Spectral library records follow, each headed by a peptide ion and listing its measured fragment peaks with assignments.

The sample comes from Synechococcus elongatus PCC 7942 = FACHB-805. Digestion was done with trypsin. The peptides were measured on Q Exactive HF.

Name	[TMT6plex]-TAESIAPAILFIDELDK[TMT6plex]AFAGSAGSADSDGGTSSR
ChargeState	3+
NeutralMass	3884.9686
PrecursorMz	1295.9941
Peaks
1) (120.081 6) = imm F
2) (141.102 5) = int AP-28
3) (158.092 5) = y1-17
4) (169.097 16) = int AP
5) (175.119 18) = y1
6) (176.160 8)
7) (188.160 6)
8) (230.170 67) = whole tag
9) (240.134 4) = int APA
10) (282.181 15) = int IAP
11) (287.191 5)
12) (303.223 8) = a1
13) (331.218 22) = b1
14) (374.260 7) = a2
15) (376.276 8)
16) (395.265 6) = int PAIL
17) (402.255 17) = b2
18) (485.774 4)
19) (503.303 11) = a3
20) (531.298 38) = b3
21) (564.274 100) = y6
22) (590.335 8) = a4
23) (600.319 8) = b4-18
24) (618.330 57) = b4
25) (676.008 4)
26) (703.419 20) = a5
27) (713.402 12) = b5-18
28) (731.414 53) = b5
29) (766.333 51) = y8
30) (774.455 4) = a6
31) (802.451 82) = b6
32) (881.360 5) = y9
33) (970.541 19) = b8
34) (979.474 31) = y19(2+)
35) (1083.627 13) = b9
36) (1093.530 4) = y21(2+)
37) (1096.449 8) = y12
38) (1143.656 5) = b17(2+)
39) (1149.554 5)
40) (1158.052 7) = y22(2+)
41) (1158.553 15) = y22(2+) iso1
42) (1167.488 6) = y13
43) (1179.172 6) = b18(2+)
44) (1196.710 8) = b10
45) (1197.714 9) = b10 iso1
46) (1253.207 8)
47) (1254.520 4) = y14
48) (1288.724 5)
49) (1290.329 8) = p-17(3+)
50) (1311.541 16) = y15
51) (1343.779 4) = b11
52) (1346.144 5)
53) (1382.580 11) = y16
54) (1529.645 11) = y17
55) (1543.271 15)
56) (1561.332 7)
57) (1571.887 4) = b13
58) (1572.900 5) = b13 iso1
59) (1578.791 8)
60) (1600.688 9) = y18
61) (1662.365 5)
62) (1929.041 5) = b16
63) (1930.049 8) = b16 iso1
64) (1957.933 4) = y19
$$$$
Posterior probability: 99%

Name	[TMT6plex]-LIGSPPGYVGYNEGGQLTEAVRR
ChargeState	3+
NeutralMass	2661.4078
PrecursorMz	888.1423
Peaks
1) (112.087 11) = imm R-17
2) (115.087 14)
3) (120.081 9)
4) (136.076 82) = imm Y
5) (143.082 17)
6) (158.093 8) = y1-17
7) (175.119 63) = y1
8) (193.097 8)
9) (199.108 12)
10) (213.087 7)
11) (227.103 32)
12) (230.151 19)
13) (230.170 100) = whole tag
14) (245.077 7)
15) (248.181 13)
16) (251.167 12) = y4(2+)
17) (252.134 13) = int PPG
18) (258.145 16) = int IGS
19) (315.260 34) = a1
20) (329.182 8)
21) (342.130 9)
22) (343.254 65) = b1
23) (374.171 12)
24) (376.276 33)
25) (387.203 16)
26) (415.198 10) = int PPGY
27) (428.344 7) = a2
28) (456.339 28) = b2
29) (477.324 32)
30) (484.299 8) = y4-17
31) (501.326 10) = y4
32) (503.214 8)
33) (513.360 27) = b3
34) (514.266 8) = int PPGYV
35) (543.805 20) = y10(2+)
36) (572.397 18) = a4
37) (582.382 20) = b4-18
38) (600.392 82) = b4
39) (640.387 36)
40) (714.389 10) = y6-17
41) (775.389 8) = y14(2+)
42) (787.456 27)
43) (831.514 29)
44) (851.519 32) = b7
45) (882.472 8) = p-17(3+)
46) (983.492 8) = y18(2+)
47) (986.588 13) = a8
48) (1014.582 25) = b8
49) (1017.546 22)
50) (1023.508 15) = y19-17(2+)
51) (1032.019 22) = y19(2+)
52) (1069.575 14) = y10-17
53) (1086.601 8) = y10
54) (1104.047 19) = y21(2+)
55) (1113.652 10) = b9
56) (1160.588 18) = y22(2+)
57) (1164.615 17)
58) (1170.673 11) = b10
59) (1244.645 7) = b22(2+)
60) (1252.649 8)
61) (1253.150 18)
62) (1312.661 9) = y12-17
63) (1390.710 13)
64) (1532.747 12) = y14-17
$$$$
Posterior probability: 99%

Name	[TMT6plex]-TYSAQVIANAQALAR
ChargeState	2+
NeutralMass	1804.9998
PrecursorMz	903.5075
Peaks
1) (110.072 3)
2) (112.088 3) = imm R-17
3) (116.071 3)
4) (120.081 8)
5) (136.076 8) = imm Y
6) (158.093 6) = y1-17
7) (173.150 8)
8) (175.119 32) = y1
9) (175.157 3)
10) (176.160 8)
11) (186.087 3)
12) (186.153 7)
13) (188.160 9)
14) (200.103 3)
15) (229.130 4) = y2-17
16) (230.170 100) = whole tag
17) (233.129 7)
18) (248.181 53)
19) (261.124 4)
20) (273.213 3)
21) (287.192 8)
22) (301.207 5)
23) (303.223 8) = a1
24) (331.218 15) = b1
25) (349.244 11)
26) (376.276 7)
27) (377.239 15)
28) (405.209 7)
29) (416.234 10)
30) (422.260 4)
31) (433.297 7)
32) (440.242 3)
33) (447.313 4)
34) (450.255 6)
35) (466.286 3) = a2
36) (494.281 6) = b2
37) (544.294 4)
38) (563.341 3)
39) (581.313 8) = b3
40) (615.403 12)
41) (652.350 5) = b4
42) (659.393 7)
43) (705.899 3)
44) (752.415 3) = a5
45) (780.409 13) = b5
46) (814.454 5) = y8
47) (871.486 7)
48) (871.987 20)
49) (879.478 11) = b6
50) (895.000 3) = p-17(2+)
51) (927.540 5) = y9
52) (992.564 4) = b7
53) (1026.606 4) = y10
54) (1088.542 4)
55) (1155.669 3)
56) (1225.703 4) = y12
57) (1312.735 5) = y13
58) (1313.738 6) = y13 iso1
59) (1475.797 3) = y14
60) (1476.802 6)
61) (1577.854 3)
62) (1648.888 8)
63) (1649.893 9)
64) (1651.905 6)
$$$$
Posterior probability: 99%

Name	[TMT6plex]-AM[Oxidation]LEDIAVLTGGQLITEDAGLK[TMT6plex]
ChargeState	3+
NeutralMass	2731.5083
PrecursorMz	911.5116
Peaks
1) (136.076 27)
2) (159.077 9)
3) (175.119 17)
4) (183.149 17)
5) (186.088 10)
6) (211.144 11)
7) (215.139 13)
8) (226.119 11)
9) (230.170 64) = whole tag
10) (243.109 11) = int GGQ
11) (244.093 12) = int DAG
12) (248.181 10)
13) (254.150 16)
14) (282.145 18)
15) (339.167 19)
16) (344.157 11) = int TGGQ
17) (376.276 100) = y1
18) (400.231 13)
19) (457.241 9)
20) (458.241 20)
21) (459.744 18)
22) (468.209 10)
23) (489.360 14) = y2
24) (491.303 18)
25) (495.263 32)
26) (513.315 11)
27) (514.319 42)
28) (527.262 12)
29) (544.797 12)
30) (546.382 33) = y3
31) (573.309 9)
32) (608.285 11)
33) (615.367 18)
34) (617.419 31) = y4
35) (638.371 28)
36) (732.446 20) = y5
37) (741.399 14) = b5-64
38) (743.425 17)
39) (755.442 9)
40) (759.372 17)
41) (801.435 12)
42) (805.397 37) = b5
43) (861.489 12) = y6
44) (888.470 9)
45) (915.474 19)
46) (918.481 19) = b6
47) (925.520 16) = b7-64
48) (945.488 30)
49) (962.536 33) = y7
50) (971.421 11)
51) (989.518 53) = b7
52) (1002.458 33)
53) (1003.461 33)
54) (1024.588 12) = b8-64
55) (1058.571 10)
56) (1075.622 19) = y8
57) (1088.587 36) = b8
58) (1101.526 10)
59) (1102.530 11)
60) (1201.671 9) = b9
61) (1227.675 12)
62) (1228.677 22)
63) (1233.574 34)
64) (1346.657 12)
$$$$
Posterior probability: 99%